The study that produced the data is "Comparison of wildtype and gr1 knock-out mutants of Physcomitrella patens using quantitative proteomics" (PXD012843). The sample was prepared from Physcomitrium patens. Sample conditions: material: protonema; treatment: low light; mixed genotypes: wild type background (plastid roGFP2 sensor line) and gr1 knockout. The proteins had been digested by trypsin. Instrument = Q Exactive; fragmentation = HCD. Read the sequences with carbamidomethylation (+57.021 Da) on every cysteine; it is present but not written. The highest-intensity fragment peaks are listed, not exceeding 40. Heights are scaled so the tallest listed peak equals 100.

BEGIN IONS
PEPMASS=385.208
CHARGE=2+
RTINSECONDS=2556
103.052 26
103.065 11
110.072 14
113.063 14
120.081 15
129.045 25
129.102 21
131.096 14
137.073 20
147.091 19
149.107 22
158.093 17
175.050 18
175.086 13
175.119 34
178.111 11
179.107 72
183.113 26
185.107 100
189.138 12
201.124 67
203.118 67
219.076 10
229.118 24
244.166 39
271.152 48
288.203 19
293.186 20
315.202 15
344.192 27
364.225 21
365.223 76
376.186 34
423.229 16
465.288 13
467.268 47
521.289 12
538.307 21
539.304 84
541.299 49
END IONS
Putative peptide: LDPEAPK (likely)
Precursor neutral mass: 768.401 Da
Interpreted peaks: 129.102 (y1-H2O); 201.124 (a2); 229.118 (b2); 244.166 (y2); 271.152 (y5^2); 315.202 (y3); 541.299 (y5)